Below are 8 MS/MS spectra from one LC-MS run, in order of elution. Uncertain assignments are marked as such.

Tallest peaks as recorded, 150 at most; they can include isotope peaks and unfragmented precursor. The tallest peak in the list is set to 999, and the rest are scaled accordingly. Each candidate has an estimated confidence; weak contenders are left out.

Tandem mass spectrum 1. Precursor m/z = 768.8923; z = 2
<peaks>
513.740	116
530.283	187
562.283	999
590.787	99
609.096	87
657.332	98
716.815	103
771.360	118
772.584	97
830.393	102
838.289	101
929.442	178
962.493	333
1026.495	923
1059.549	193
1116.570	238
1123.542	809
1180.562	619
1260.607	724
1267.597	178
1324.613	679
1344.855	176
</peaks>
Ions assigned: y5 at 657.332, y6 at 771.360, y8 at 929.442, y9 at 1026.495, y9++ at 513.740, y10 at 1123.542, y10++ at 562.283, y11 at 1180.562, y11++ at 590.787, y12 at 1267.597, y13 at 1324.613, y9-CH4SO at 962.493, y10-CH4SO at 1059.549, y11-CH4SO at 1116.570
Rank 1: VIGSGPPGTNYTVM[+15.9949]K, probability 0.95
Formula: C67H109N17O22S | Error: +3.0 ppm | Matched intensity: 78% | Backbone bonds with an ion: 8 of 14 | Measured neutral mass: 1535.770 Da

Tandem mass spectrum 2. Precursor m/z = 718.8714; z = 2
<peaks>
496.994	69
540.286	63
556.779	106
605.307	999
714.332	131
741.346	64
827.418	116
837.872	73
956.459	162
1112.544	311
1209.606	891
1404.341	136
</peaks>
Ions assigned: y4 at 540.286, y5 at 714.332, y6 at 827.418, y7 at 956.459, y9 at 1112.544, y9++ at 556.779, y10 at 1209.606, y10++ at 605.307
Rank 1: NLPGVELC[+71.0371]HVER, probability 0.90
Formula: C61H101N19O19S | Error: +2.8 ppm | Matched intensity: 89% | Backbone bonds with an ion: 6 of 11 | Measured neutral mass: 1435.728 Da

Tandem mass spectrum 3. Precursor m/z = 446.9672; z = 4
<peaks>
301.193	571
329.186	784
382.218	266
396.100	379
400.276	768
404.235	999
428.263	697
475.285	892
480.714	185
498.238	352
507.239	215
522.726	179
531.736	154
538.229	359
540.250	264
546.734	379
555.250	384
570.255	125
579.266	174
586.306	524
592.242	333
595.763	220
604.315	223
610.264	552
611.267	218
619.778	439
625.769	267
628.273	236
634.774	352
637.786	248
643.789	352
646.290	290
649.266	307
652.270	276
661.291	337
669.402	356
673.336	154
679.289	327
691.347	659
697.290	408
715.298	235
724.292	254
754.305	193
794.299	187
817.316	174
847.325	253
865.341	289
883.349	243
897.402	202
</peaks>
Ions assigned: y3 at 404.235, y5 at 628.273, y6 at 715.298, y10++ at 579.266, y11++ at 643.789, y12++ at 679.289, y5-H2O at 610.264, y6-H2O at 697.290, y8-H2O at 897.402, y10-H2O++ at 570.255, y11-H2O++ at 634.774, internal QSL at 329.186, y5-H2O 13C at 611.267
Rank 1: VSAGLAENQSLSEAWAK, carrying an aluminium ion in place of three protons (+23.958 Da) at an undetermined site, probability 0.40; or anything else, probability 0.60
Measured neutral mass: 1783.840 Da

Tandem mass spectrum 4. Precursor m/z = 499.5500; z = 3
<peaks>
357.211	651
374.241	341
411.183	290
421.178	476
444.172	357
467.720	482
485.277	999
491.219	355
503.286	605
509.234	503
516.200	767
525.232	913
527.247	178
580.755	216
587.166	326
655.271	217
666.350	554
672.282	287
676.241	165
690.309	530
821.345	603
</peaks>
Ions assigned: y3 at 374.241, y4 at 527.247, y5 at 690.309, y6 at 821.345, y6++ at 411.183, y7++ at 467.720, y8++ at 525.232, y3-NH3 at 357.211, y4-H2O at 509.234, y5-H2O at 672.282, internal DFDL at 491.219
Rank 1: ANDFDLMYEQVK with an aluminium ion in place of three protons (+23.958 Da) (unlocalised), probability 0.90
From protein: Phosphoribulokinase, chloroplastic (At1g32060, P25697) | Residues: 124-135 | Measured neutral mass: 1495.628 Da

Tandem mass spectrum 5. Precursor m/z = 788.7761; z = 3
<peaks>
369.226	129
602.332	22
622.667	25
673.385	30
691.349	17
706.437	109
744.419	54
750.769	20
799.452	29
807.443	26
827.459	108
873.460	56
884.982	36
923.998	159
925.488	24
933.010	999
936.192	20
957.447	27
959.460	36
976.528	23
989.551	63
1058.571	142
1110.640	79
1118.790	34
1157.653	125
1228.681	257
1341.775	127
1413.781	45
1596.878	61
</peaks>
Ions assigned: y5 at 602.332, y6 at 673.385, y7 at 744.419, y8 at 873.460, y9 at 1058.571, y10 at 1157.653, y11 at 1228.681, y12 at 1341.775, y15 at 1596.878, y16++ at 827.459, y18++ at 933.010, y19++ at 989.551, y18-H2O++ at 923.998
Rank 1: TVVSIPNGPSALAVK[+57.0215]EAAWGLAR, probability 0.75; or anything else, probability 0.25
Measured neutral mass: 2363.306 Da

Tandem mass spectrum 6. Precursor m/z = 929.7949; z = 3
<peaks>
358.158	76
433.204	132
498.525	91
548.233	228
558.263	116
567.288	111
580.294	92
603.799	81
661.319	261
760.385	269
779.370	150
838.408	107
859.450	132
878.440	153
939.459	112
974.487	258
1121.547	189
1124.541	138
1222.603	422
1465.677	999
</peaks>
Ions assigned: y4 at 433.204, y5 at 548.233, y6 at 661.319, y7 at 760.385, y8 at 859.450, y9 at 974.487, y10 at 1121.547, y11 at 1222.603, y14 at 1465.677, b5 at 558.263, b9 at 939.459, b11 at 1124.541, internal PANVAN at 567.288
Rank 1: TVWGNPANVANVVGGETFDVVLDNN[+0.9840]GK, probability 0.75; or TVWGNPANVANVVGGETFDVVLDN[+0.9840]NGK, probability 0.10
The site of the modification is ambiguous.
Measured neutral mass: 2786.363 Da

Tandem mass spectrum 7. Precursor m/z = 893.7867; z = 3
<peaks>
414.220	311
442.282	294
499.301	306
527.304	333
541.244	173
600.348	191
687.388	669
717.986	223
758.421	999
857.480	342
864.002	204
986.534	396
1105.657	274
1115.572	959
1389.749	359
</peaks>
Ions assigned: y4 at 442.282, y5 at 499.301, y6 at 600.348, y7 at 687.388, y8 at 758.421, y9 at 857.480, y10 at 986.534, y11 at 1115.572
Rank 1: AAGTIMTLSSWATSSVEEVASTGPGIR, probability 0.90
Formula: C114H187N31O41S | Error: +6.0 ppm | Matched intensity: 69% | Backbone bonds with an ion: 8 of 26 | Measured neutral mass: 2678.338 Da

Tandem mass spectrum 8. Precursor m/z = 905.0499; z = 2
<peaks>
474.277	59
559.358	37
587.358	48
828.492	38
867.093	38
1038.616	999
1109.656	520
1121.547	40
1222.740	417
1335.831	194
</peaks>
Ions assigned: y7 at 828.492, y10 at 1109.656, y11 at 1222.740, y12 at 1335.831, b4 at 474.277, b5 at 587.358, b10 at 1038.616
Rank 1: FVVQLLAPLGC[+57.0215]LPIVR[+14.0157], probability 0.35; or anything else, probability 0.65
Measured neutral mass: 1808.085 Da

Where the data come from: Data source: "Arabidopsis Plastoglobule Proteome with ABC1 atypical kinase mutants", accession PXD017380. Species of origin: Arabidopsis thaliana. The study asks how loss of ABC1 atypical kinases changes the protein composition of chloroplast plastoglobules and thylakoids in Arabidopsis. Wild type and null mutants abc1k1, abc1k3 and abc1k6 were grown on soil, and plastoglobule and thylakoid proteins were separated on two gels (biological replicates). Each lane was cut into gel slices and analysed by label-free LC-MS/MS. Recorded for this sample: strain: Col-0; time: 2.5 weeks growth; medium: soil, 16 hour photoperiod. Protein cleavage by trypsin. Which instrument? Q Exactive.